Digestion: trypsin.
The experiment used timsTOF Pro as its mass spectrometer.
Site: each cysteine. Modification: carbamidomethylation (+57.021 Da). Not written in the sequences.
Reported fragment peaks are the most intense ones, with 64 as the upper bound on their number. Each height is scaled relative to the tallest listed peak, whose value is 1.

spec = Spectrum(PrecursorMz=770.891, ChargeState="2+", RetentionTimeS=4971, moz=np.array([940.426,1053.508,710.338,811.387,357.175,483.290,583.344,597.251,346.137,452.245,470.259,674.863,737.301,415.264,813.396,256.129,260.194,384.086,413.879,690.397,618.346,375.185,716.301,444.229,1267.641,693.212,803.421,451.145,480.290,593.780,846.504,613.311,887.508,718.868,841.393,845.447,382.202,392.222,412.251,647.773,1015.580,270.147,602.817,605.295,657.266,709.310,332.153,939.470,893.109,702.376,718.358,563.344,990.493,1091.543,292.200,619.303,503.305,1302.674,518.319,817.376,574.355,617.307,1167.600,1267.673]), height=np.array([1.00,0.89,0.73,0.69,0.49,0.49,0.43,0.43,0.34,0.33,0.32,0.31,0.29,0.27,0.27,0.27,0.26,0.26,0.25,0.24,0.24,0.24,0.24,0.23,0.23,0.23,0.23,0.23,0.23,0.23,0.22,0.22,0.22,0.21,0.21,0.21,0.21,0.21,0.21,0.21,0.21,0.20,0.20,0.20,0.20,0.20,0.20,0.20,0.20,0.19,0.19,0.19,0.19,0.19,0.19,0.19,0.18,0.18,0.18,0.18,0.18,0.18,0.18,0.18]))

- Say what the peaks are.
  y5: 597.251
y6 +L: 710.338
y7 +T: 811.387
y8 +E: 940.426
y9 +L: 1053.508
y11 +TL: 1267.641
b4: 375.185
y13-NH3++: 718.868
b3-H2O: 256.129
b4-H2O: 357.175
b5-H2O: 470.259
b6-H2O: 583.344
internal DDYG: 451.145

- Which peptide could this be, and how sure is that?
  SSVTLLETLDDYGK
Confidence in the match: near certain, 99%

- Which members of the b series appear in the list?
  b4.

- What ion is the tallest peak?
  The signal at m/z 940.426 corresponds to y8, namely the last 8 residues (ETLDDYGK), charge 1+.